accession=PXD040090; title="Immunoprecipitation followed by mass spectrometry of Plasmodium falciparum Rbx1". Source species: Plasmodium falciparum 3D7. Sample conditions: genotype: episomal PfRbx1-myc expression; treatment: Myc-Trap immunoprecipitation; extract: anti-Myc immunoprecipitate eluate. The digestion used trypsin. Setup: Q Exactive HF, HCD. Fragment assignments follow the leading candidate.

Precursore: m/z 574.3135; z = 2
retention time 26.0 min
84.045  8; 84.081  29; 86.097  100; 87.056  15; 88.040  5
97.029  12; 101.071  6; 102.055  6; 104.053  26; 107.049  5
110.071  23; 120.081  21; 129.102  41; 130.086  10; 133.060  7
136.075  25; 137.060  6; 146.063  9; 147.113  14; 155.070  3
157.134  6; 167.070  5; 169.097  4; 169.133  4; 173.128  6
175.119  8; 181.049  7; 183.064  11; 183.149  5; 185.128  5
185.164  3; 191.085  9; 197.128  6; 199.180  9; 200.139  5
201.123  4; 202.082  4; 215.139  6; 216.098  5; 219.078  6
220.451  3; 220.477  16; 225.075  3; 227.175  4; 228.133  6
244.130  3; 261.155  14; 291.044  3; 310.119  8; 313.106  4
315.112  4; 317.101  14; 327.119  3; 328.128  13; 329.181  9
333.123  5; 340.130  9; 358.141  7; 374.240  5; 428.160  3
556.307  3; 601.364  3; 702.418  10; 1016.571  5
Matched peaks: imm K-17 84.081; imm L/I 86.097; imm N 87.056; imm M 104.053; y1-18 129.102; y1-17 130.086; y1 147.113; a2 191.085; b2 219.078; y2-17 244.130; y2 261.155; b3-18 315.112; internal NLT 329.181; b3 333.123; y3 374.240; y5 601.364; y6 702.418; y9 1016.571
Top hit: MSNLTNLINK
Conf.: 99%
Other contenders: none in contention
Mods: none
Elemental formula: C48H86N14O16S
Monoisotopic mass: 1146.6067 Da
Mass error: +5.0 ppm
Share of listed intensity explained: 48%
Backbone bonds with an ion: 8 of 9
Protein: Uncharacterized protein (PF3D7_1419400, Q8ILQ6)
Organism: Plasmodium falciparum
Neutral mass: 1146.612 Da
Residues the ladder does not order: N6-L7